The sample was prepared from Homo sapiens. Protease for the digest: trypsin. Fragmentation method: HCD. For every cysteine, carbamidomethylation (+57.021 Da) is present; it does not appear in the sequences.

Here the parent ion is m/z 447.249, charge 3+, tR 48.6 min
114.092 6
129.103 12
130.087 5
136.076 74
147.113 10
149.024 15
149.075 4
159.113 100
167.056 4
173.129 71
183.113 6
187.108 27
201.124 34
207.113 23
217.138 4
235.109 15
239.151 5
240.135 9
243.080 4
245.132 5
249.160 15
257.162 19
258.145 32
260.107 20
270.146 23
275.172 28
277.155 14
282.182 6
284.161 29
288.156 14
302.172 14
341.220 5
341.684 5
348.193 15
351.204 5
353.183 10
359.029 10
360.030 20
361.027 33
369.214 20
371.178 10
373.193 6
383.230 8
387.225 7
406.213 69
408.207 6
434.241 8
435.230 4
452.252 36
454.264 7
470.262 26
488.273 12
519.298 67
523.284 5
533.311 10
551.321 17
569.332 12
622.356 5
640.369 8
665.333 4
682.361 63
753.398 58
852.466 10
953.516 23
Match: SVTVTVAYLMQK
P(correct): 99%
Elemental formula: C60H102N14O18S
Precursor neutral mass: 1338.725 Da
Order taken from the database: S1-V2
Identified fragments: 159.11 (a2), 136.08 (Y immonium), 173.13 (int(VT-CO)), 406.21 (y3), 519.30 (y4), 682.36 (y5), 753.40 (y6), 201.12 (int(VT)), 258.15 (y2-NH3), 284.16 (int(TVT-H2O)), 275.17 (y2), 187.11 (b2), 470.26 (b5-H2O), 207.11 (int(AY-CO)), 953.52 (y8), 270.15 (b3-H2O), 260.11 (int(MQ)), 369.21 (b4-H2O), 257.16 (y2-H2O), 249.16 (int(YL-CO)), 348.19 (int(AYL)), 235.11 (int(AY)), 277.16 (int(YL)), 288.16 (b3), 302.17 (int(TVT)), 129.10 (y1-H2O), 569.33 (b6-H2O), 488.27 (b5), 147.11 (y1), 852.47 (y7), 640.37 (b7-H2O), 387.23 (b4), 373.19 (int(LMQ)), 183.11 (int(VT-H2O)), 245.13 (int(LM)), 130.09 (y1-NH3), 341.68 (y5^2+), 665.33 (y5-NH3), 217.14 (int(LM-CO))